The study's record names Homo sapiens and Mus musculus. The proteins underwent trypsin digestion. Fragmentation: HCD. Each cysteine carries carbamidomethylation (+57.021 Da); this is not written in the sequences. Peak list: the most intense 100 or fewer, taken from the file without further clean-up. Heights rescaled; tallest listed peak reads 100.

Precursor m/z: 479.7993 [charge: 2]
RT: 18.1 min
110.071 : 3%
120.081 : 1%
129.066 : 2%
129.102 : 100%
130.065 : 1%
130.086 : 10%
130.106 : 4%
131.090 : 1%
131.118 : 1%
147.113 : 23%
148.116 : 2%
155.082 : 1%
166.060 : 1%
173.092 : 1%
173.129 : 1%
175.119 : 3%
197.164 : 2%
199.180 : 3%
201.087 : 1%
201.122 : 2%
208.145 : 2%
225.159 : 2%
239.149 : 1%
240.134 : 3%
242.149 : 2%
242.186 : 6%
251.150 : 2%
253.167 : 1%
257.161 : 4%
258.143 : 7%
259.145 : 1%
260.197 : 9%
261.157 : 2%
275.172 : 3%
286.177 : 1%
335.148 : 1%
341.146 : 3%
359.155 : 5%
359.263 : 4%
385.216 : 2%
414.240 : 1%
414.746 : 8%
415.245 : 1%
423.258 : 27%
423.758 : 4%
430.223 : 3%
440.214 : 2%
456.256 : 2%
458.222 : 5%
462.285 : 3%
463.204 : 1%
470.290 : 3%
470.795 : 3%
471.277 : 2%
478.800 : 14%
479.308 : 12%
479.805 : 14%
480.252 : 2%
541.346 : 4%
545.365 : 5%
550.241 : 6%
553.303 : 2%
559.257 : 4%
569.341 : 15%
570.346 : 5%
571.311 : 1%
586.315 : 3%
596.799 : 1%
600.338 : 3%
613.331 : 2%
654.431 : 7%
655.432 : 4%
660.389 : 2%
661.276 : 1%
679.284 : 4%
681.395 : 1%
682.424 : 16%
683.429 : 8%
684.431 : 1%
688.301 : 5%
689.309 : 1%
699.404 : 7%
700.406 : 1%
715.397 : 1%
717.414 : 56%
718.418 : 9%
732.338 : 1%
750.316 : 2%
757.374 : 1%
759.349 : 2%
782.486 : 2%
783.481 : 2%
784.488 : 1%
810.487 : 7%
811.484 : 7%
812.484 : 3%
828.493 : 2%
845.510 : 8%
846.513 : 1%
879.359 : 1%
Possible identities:
1. LKGDSVVLK (prob. 99%)
Modifications: none
Backbone bonds with an ion: 7 of 8
Source protein: Immunoglobulin superfamily member 8 (Igsf8, Q8R366)
Position in protein: 103-111
Taxon: Mus musculus
Order not shown by the fragments: S5-V6
Ion assignments:
y1-H2O+: 129.102
y1-NH3+: 130.086
y1-H2O+ M+1: 130.106
y1-NH3+ M+1: 131.090
y1+: 147.113
y1+ M+1: 148.116
b2-NH3+: 225.159
b2+: 242.186
y2+: 260.197
int. SVV: 286.177
int. GDSV: 359.155
y3+: 359.263
y8-NH3++: 414.746
y8-NH3++ M+1: 415.245
y8++: 423.258
y8++ M+1: 423.758
precursor-H2O++: 470.795
y5+: 545.365
b6+: 600.338
y6+: 660.389
b7-H2O+: 681.395
b7+: 699.404
b7+ M+1: 700.406
y7+: 717.414
y7+ M+1: 718.418
y8+: 845.510
y8+ M+1: 846.513